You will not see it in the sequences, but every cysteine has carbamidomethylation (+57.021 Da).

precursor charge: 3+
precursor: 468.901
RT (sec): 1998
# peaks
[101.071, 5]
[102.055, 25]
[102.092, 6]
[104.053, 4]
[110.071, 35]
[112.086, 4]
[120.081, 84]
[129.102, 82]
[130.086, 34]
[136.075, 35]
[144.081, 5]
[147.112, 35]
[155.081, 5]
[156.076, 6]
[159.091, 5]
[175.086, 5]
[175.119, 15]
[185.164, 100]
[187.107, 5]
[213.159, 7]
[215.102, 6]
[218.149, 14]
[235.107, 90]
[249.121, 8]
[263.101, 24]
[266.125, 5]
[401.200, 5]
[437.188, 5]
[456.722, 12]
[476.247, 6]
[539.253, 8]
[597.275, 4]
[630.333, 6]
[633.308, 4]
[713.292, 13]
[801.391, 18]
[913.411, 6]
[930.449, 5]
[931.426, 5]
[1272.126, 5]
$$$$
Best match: LVDFEGNHQFAK (99%)
PTMs: none; Chemical formula: C64H93N17O19; Intensity explained: 83%; Cleavages seen: 8 of 11; Protein: Ficolin-1 (FCN1, O00602); Precursor neutral mass: 1403.681 Da; Order taken from the database: L1-V2, G6-N7, Q9-F10
Ion assignments:
101.071: Q immonium
102.055: E immonium
110.071: H immonium
120.081: F immonium
129.102: y1-H2O+
130.086: y1-NH3+
147.112: y1+
185.164: a2+
187.107: int. VD-CO
213.159: b2+
215.102: int. VD
218.149: y2+
235.107: int. DF-CO
263.101: int. DF
266.125: int. HQ
401.200: y7++
437.188: int. GNHQ
456.722: b8++
476.247: y4-NH3+
539.253: y9++
630.333: y5+
801.391: y7+
913.411: y8-NH3+
930.449: y8+

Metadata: The sample material stems from Homo sapiens. Recorded for this sample: clinical group: rheumatoid arthritis; material: CD14+ monocytes; treatment: tocilizumab; time: 4 months; method: LC-MS/MS Q Exactive. Fragmentation used: HCD.